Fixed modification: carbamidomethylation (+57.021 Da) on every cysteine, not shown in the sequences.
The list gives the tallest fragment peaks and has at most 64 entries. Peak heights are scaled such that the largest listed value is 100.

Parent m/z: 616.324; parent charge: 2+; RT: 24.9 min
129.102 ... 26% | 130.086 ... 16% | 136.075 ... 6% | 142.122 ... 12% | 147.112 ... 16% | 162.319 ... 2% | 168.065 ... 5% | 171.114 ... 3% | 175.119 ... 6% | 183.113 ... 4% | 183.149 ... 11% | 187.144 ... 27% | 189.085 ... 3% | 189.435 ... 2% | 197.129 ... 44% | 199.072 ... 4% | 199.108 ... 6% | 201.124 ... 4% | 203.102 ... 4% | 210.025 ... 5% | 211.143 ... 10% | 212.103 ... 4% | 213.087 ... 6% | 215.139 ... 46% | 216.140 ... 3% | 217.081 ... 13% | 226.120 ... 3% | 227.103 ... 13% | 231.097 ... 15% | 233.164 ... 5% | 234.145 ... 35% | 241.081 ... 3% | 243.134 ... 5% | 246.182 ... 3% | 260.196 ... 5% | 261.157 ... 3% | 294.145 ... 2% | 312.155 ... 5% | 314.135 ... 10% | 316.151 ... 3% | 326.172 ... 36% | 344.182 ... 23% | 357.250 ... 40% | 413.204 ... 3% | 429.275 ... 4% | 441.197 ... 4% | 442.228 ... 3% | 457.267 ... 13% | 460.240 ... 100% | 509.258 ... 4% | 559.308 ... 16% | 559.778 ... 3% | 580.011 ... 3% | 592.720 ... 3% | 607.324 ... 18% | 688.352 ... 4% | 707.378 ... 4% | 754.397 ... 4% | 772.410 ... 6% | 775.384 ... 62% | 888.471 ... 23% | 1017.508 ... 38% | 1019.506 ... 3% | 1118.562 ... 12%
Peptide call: ITEISEVPESK, probability 99%
Modified residues: none; Chemical formula: C53H90N12O21; Calculated mass: 1230.6343 Da; Matched intensity: 81%; Backbone bonds with an ion: 9 of 10; Order taken from the database: P8-E9
Marked peaks:
mz,ion
147.11,y1
234.15,y2
460.24,y4
559.31,y5
688.35,y6
775.38,y7
888.47,y8
1017.51,y9
509.26,y9^2+
1118.56,y10
559.78,y10^2+
215.14,b2
344.18,b3
457.27,b4
772.41,b7
129.10,y1-H2O
130.09,y1-NH3
442.23,y4-H2O
197.13,b2-H2O
326.17,b3-H2O
754.40,b7-H2O
187.14,a2
607.32,prec-H2O^2+
183.11,int IS-H2O
189.09,int SE-CO
199.07,int SE-H2O
199.11,int PE-CO
201.12,int IS
203.10,int TE-CO
213.09,int TE-H2O
217.08,int SE
227.10,int PE
231.10,int TE
243.13,int EI
314.14,int PES
316.15,int SEV
413.20,int SEVP
216.14,b2 isotope

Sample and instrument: Sample from Dictyostelium discoideum. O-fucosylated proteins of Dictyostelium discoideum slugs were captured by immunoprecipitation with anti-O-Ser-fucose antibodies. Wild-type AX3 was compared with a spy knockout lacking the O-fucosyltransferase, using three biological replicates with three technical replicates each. Conditions of this sample: strain: AX3; genotype: wild type; treatment: immunoprecipitation with anti-O-Ser-fucose antibody; extract: anti-FOS immunoprecipitate. Digestion was done with trypsin. How were the spectra acquired? On Q Exactive Plus, using HCD.